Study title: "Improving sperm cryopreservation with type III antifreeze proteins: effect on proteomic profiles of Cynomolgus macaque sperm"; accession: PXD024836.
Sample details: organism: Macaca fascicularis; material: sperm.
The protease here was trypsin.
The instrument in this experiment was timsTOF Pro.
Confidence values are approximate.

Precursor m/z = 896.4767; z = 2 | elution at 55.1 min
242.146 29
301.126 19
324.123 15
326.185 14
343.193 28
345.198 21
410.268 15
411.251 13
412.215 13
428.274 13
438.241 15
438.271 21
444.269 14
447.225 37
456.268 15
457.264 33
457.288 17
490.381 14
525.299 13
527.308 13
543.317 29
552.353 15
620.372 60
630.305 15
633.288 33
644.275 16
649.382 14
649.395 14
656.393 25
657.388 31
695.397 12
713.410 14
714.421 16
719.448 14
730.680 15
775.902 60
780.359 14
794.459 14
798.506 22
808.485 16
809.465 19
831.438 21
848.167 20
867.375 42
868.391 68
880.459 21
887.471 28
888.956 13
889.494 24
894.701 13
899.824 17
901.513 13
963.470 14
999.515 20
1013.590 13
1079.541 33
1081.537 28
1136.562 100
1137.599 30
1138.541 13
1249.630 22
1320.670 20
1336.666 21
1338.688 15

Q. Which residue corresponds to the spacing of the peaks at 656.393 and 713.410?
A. For a gap of 57.017, the match is glycine (G), with residue mass 57.021.

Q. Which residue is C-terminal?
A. That is lysine (K).

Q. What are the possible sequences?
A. LQTISIGLVSFGEHYK
P(correct): 0.99
Other contenders: n/a

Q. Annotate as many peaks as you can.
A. b(2)+ 242.146; b(3)+ 343.193; b(4)-H2O+ 438.271; y(3)+ 447.225; b(4)+ 456.268; b(5)-H2O+ 525.299; y(5)+ 633.288; b(6)+ 656.393; b(7)-H2O+ 695.397; b(7)+ 713.410; y(14)++ 775.902; y(6)+ 780.359; b(8)-H2O+ 808.485; b(8)-NH3+ 809.465; y(7)+ 867.375; precursor-H2O++ 887.471; y(9)+ 1079.541; y(10)+ 1136.562; y(11)+ 1249.630; y(12)+ 1336.666

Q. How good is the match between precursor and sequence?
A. With a calculated m/z of 896.4856, the error comes to -9.9 ppm.

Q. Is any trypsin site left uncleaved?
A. None.

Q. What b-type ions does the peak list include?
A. b2, b3, b4, b6 and b7.

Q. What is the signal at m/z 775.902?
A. m/z 775.902 is y(14)++: the last 14 residues (TISIGLVSFGEHYK), charge 2+.